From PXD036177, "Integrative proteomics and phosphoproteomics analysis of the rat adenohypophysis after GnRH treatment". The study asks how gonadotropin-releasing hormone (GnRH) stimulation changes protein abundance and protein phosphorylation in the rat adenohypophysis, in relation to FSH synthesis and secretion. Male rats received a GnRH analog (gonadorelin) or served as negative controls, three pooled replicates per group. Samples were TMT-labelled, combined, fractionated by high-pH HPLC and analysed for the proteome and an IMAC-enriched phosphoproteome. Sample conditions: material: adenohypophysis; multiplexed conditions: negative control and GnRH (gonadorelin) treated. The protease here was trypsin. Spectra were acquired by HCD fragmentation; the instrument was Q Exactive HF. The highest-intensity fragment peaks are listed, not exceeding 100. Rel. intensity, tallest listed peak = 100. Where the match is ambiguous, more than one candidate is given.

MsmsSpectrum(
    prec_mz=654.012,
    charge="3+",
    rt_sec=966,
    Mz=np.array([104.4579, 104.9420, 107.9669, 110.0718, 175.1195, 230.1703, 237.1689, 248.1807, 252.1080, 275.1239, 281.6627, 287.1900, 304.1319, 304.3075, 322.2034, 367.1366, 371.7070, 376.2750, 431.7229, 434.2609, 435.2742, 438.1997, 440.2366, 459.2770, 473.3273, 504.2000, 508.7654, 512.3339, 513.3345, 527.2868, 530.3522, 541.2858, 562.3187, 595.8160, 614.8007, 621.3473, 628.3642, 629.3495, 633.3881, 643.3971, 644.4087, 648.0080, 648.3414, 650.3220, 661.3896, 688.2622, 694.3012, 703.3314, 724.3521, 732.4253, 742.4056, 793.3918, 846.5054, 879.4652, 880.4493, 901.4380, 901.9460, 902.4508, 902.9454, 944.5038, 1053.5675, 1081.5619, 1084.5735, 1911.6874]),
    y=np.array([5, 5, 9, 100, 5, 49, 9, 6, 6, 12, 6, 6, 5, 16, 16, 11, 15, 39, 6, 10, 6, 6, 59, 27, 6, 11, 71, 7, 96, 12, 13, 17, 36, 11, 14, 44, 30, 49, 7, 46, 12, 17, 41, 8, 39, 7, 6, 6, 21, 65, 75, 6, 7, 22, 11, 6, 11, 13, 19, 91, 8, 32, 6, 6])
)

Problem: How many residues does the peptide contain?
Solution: Length: 13 residues.

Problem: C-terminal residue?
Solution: Lysine [K].

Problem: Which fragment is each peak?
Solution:
| m/z | ion |
|---|---|
| 376.28 | y1+ |
| 513.33 | y2+ |
| 628.36 | y3+ |
| 742.41 | y4+ |
| 371.71 | y4++ |
| 879.47 | y5+ |
| 440.24 | y5++ |
| 508.77 | y6++ |
| 614.80 | y8++ |
| 650.32 | y9++ |
| 287.19 | b1+ |
| 434.26 | b2+ |
| 562.32 | b3+ |
| 661.39 | b4+ |
| 732.43 | b5+ |
| 944.50 | b7+ |
| 1081.56 | b8+ |
| 541.29 | b8++ |
| 724.35 | b11++ |
| 431.72 | y5-NH3++ |
| 1053.57 | a8+ |
| 648.01 | precursor-H2O+++ |
| 648.34 | precursor-NH3+++ |
| 252.11 | internal HN |
| 275.12 | internal HH |
| 367.14 | internal HND |
| 110.07 | H immonium |
| 230.17 | intact tag |

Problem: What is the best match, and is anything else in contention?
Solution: (tmt)-GFQVAPDHHNDHK(tmt) (almost certain)

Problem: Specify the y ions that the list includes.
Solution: y1, y2, y3, y4, y5, y6, y8 and y9.

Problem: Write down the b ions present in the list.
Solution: b1, b2, b3, b4, b5, b7, b8 and b11.

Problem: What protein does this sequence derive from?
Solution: Cytoplasmic aconitate hydratase (Aco1, Q63270), residues 401 to 413.

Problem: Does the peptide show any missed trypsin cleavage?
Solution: It has none.